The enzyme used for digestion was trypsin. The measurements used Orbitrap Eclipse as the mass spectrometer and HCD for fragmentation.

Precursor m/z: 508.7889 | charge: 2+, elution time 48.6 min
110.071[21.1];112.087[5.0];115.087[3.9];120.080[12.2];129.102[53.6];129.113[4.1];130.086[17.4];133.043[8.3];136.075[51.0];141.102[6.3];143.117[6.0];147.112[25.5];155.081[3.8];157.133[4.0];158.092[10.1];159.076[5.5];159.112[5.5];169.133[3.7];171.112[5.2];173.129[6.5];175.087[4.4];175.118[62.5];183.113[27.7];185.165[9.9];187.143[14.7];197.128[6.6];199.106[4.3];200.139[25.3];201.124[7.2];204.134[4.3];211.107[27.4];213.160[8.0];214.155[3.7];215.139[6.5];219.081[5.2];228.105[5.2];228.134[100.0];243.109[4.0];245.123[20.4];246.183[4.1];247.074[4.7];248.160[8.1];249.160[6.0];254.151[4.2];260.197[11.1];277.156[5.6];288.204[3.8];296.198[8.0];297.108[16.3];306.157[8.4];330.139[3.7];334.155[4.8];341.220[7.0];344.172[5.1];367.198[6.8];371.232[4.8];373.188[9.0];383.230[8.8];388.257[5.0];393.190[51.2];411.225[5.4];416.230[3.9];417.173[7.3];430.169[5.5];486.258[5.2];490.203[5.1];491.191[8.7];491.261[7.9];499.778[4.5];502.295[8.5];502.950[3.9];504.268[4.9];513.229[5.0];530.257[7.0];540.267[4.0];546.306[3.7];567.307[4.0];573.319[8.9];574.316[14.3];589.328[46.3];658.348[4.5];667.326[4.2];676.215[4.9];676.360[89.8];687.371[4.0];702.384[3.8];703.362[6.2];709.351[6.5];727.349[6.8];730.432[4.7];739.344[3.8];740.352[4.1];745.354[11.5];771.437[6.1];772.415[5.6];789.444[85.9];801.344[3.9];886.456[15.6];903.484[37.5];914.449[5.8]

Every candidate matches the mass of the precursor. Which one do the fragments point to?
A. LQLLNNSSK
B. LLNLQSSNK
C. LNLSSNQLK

C. Compare the matched b and y ions: 2 for A, 4 for B and 10 for C.

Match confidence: almost certain, 99%
Peak assignments:
129.102  y1-H2O
130.086  y1-NH3
147.112  y1
173.129  internal-LS-CO
183.113  internal-LS-H2O
200.139  a2
201.124  internal-LS
211.107  b2-NH3
228.134  b2
243.109  internal-NQ
260.197  y2
330.139  internal-SNQ
341.220  b3
371.232  y3-NH3
388.257  y3
411.225  b4-NH3
417.173  internal-SSNQ
499.778  p-H2O++
502.295  y4
589.328  y5
658.348  y6-H2O
676.360  y6
740.352  b7-NH3
771.437  y7-H2O
772.415  y7-NH3
789.444  y7
886.456  y8-NH3
903.484  y8